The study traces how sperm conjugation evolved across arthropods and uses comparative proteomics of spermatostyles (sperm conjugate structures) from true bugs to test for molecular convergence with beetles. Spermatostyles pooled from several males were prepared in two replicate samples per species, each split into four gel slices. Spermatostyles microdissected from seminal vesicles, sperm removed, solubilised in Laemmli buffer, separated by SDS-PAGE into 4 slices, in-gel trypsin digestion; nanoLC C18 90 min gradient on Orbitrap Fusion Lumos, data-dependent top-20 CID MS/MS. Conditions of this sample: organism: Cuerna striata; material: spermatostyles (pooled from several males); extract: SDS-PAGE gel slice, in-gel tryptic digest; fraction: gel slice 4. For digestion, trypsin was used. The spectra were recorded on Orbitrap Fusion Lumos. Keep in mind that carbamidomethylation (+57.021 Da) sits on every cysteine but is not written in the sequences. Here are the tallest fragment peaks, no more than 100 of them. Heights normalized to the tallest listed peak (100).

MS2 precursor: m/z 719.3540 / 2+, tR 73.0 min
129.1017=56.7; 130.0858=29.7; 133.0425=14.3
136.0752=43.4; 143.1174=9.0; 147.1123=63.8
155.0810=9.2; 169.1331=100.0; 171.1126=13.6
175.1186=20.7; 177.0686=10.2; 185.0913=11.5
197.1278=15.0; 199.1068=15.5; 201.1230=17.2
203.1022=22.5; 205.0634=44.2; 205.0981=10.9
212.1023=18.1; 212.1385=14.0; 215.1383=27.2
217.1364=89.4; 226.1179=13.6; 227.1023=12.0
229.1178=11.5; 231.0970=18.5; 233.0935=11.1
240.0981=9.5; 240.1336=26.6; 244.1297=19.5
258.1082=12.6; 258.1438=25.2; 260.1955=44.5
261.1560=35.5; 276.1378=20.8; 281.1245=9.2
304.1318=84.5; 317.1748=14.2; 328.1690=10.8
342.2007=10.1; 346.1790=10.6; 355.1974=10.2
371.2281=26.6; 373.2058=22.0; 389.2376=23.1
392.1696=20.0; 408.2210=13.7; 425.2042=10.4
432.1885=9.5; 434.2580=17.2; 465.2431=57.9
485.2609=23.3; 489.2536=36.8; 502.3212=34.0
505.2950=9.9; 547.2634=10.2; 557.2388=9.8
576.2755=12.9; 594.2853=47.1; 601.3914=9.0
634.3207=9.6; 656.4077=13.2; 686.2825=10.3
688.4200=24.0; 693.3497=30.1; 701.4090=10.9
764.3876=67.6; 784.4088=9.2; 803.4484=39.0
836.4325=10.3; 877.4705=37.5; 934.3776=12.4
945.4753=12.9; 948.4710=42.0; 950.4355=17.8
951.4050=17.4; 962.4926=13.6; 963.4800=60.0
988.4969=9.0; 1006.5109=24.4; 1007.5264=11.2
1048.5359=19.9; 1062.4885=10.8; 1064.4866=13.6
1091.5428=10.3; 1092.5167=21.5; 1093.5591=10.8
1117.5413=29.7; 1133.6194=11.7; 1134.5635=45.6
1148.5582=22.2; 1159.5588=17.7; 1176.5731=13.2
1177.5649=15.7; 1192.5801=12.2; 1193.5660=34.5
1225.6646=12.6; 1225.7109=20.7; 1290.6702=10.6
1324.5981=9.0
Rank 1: M[Oxidation]GVQEIAVEGFNK (almost certain, 99%)
Formula: C62H100N16O21S
Theoretical neutral mass: 1436.6970 Da
Mass error: -2.4 ppm
Intensity explained: 36%
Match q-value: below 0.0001
Protein match: Cytosol aminopeptidase (g.23098, A0A1B6G7K8)
Location: 130-142
Observed mass: 1436.693 Da
Order not fixed by the main ion series: none
Assigned peaks: 129.1017 = y1-H2O | 130.0858 = y1-NH3 | 147.1123 = y1 | 177.0686 = a2 | 205.0634 = b2 | 240.1336 = b3-CH4SO | 244.1297 = y2-NH3 | 261.1560 = y2 | 276.1378 = a3 | 304.1318 = b3 | 408.2210 = y3 | 432.1885 = b4 | 465.2431 = y4 | 576.2755 = y5-H2O | 594.2853 = y5 | 693.3497 = y6 | 764.3876 = y7 | 877.4705 = y8 | 988.4969 = y9-H2O | 1006.5109 = y9 | 1117.5413 = y10-NH3 | 1134.5635 = y10 | 1159.5588 = b11-H2O | 1177.5649 = b11 | 1290.6702 = y12